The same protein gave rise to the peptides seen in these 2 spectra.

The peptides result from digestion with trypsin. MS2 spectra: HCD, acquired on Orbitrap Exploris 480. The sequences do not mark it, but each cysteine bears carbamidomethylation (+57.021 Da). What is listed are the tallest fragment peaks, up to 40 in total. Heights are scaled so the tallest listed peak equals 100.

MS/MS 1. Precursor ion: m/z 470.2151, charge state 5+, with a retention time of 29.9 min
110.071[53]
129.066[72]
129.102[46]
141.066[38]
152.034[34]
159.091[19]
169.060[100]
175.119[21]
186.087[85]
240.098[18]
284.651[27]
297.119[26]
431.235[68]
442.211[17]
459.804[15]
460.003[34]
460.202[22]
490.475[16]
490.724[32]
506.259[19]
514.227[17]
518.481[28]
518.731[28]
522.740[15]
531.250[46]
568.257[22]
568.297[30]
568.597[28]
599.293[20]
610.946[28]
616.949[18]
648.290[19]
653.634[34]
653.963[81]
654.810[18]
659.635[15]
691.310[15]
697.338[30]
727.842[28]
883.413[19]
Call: GQGQQEQHEQGEKWEHGAQR [0.99]
Assignments:
mz,ion
110.071,immonium H
129.066,int. GA
159.091,immonium W
169.060,b(2)-17
175.119,y(1)
186.087,b(2)
284.651,y(5)(2+)
431.235,y(4)
442.211,y(7)(2+)
506.259,y(8)(2+)
514.227,int. QQEQ
531.250,y(13)(3+)
568.297,y(5)
599.293,y(10)(2+)
616.949,y(15)(3+)
654.810,y(11)-17(2+)
659.635,y(16)(3+)
697.338,y(6)
727.842,y(12)(2+)
883.413,y(7)

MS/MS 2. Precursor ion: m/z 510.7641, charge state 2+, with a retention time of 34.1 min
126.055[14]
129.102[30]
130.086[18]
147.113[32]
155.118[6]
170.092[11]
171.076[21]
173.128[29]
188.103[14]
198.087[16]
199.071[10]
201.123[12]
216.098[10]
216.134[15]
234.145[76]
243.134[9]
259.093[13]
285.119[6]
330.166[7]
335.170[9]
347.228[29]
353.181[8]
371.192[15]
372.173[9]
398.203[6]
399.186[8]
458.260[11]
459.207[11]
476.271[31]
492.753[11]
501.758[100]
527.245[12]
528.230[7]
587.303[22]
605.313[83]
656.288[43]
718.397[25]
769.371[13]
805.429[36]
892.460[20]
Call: QSSLEEISK [0.99]
Assignments:
mz,ion
129.102,y(1)-18
130.086,y(1)-17
147.113,y(1)
173.128,int. SL-28
188.103,a(2)
198.087,b(2)-18
199.071,b(2)-17
201.123,int. SL
216.098,b(2)
216.134,y(2)-18
234.145,y(2)
243.134,int. LE
259.093,int. EE
285.119,b(3)-18
330.166,int. SLE
347.228,y(3)
372.173,int. LEE
398.203,b(4)-18
399.186,b(4)-17
458.260,y(4)-18
459.207,int. SLEE
476.271,y(4)
501.758,parent-18(2+)
527.245,b(5)-18
528.230,b(5)-17
587.303,y(5)-18
605.313,y(5)
656.288,b(6)-18
718.397,y(6)
769.371,b(7)-18
805.429,y(7)
892.460,y(8)

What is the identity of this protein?
Seed biotin-containing protein SBP65 (GLYMA_06G283900, A0A0R0JWF4, Glycine max).

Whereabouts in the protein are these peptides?
QSSLEEISK (40-48), GQGQQEQHEQGEKWEHGAQR (600-619).

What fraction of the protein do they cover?
Covered: 29 of 772 residues = 4%.